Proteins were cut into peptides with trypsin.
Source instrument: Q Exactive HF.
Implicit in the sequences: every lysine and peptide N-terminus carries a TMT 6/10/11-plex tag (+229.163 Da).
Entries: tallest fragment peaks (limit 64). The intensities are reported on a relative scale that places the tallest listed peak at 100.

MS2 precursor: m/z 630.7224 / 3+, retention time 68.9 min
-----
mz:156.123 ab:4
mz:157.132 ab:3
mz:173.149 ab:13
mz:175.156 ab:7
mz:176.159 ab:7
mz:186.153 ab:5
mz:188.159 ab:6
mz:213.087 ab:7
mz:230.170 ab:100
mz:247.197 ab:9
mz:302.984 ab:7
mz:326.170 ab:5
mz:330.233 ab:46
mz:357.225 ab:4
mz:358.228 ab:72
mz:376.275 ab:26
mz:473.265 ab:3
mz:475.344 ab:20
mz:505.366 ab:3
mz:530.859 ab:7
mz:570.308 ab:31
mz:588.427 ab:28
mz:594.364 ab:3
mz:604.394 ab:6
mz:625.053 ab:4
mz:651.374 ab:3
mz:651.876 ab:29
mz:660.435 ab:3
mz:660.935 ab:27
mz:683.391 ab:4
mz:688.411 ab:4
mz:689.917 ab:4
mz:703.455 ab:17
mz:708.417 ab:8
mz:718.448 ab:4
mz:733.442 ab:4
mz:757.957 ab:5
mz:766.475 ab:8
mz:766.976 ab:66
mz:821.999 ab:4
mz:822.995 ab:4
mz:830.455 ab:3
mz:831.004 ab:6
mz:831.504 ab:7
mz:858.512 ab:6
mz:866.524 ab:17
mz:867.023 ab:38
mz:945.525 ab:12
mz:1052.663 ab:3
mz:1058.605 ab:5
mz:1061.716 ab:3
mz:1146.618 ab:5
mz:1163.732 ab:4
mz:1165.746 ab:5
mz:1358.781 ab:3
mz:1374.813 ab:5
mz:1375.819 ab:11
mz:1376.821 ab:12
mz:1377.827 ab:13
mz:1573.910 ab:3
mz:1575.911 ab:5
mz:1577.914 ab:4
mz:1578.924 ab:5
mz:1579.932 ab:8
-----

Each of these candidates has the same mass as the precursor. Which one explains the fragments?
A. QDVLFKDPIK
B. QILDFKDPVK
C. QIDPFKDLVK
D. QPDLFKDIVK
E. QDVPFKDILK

Option D: QPDLFKDIVK. Number of matched b and y ions: 5 for A, 6 for B, 14 for C, 17 for D and 5 for E.

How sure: secure, 99%
Matched peaks: 376.275 [y1]; 475.344 [y2]; 588.427 [y3]; 703.455 [y4]; 530.859 [y5^2]; 604.394 [y6^2]; 660.935 [y7^2]; 718.448 [y8^2]; 766.976 [y9^2]; 358.228 [b1]; 570.308 [b3]; 683.391 [b4]; 830.455 [b5]; 594.364 [b6^2]; 651.876 [b7^2]; 708.417 [b8^2]; 757.957 [b9^2]; 330.233 [a1]; 625.053 [prec-17^3]; 213.087 [int. PD]; 326.170 [int. PDL]; 733.442 [int. DLFK]; 945.525 [int. PDLFKD]; 230.170 [intact tag]